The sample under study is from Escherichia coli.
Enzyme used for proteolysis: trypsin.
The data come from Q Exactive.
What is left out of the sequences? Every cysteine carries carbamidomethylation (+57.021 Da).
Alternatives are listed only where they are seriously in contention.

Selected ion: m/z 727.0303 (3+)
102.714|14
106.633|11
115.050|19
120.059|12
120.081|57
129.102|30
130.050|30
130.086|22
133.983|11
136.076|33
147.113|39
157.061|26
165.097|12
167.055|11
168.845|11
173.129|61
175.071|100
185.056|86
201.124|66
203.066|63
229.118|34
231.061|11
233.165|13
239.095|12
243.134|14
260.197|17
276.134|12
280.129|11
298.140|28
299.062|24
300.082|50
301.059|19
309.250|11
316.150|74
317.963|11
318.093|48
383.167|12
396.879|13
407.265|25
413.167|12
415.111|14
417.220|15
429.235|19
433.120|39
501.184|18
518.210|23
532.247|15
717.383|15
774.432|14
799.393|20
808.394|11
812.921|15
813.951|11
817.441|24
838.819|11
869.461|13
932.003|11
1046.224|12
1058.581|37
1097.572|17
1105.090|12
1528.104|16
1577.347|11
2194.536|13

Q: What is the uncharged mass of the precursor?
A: The neutral mass is 2178.069 Da, from (m/z − 1.00728) × 3.

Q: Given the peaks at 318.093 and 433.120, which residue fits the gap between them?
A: Peak-to-peak difference 115.027; matches aspartate (D), residue mass 115.027.

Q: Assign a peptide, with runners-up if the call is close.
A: DSDDLSIDLFGLNHMVFIK 0.99

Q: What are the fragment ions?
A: immonium F = 120.081, y1-18 = 129.102, y1-17 = 130.086, y1 = 147.113, int. LS-28 = 173.129, a2 = 175.071, b2-18 = 185.056, int. LS = 201.124, b2 = 203.066, int. DL = 229.118, int. DD = 231.061, y2 = 260.197, int. DLS-18 = 298.140, b3-18 = 300.082, int. DLS = 316.150, b3 = 318.093, y3 = 407.265, b4-18 = 415.111, int. DLSI = 429.235, b4 = 433.120, y12(2+) = 717.383, y6 = 774.432, y14(2+) = 817.441, y9 = 1058.581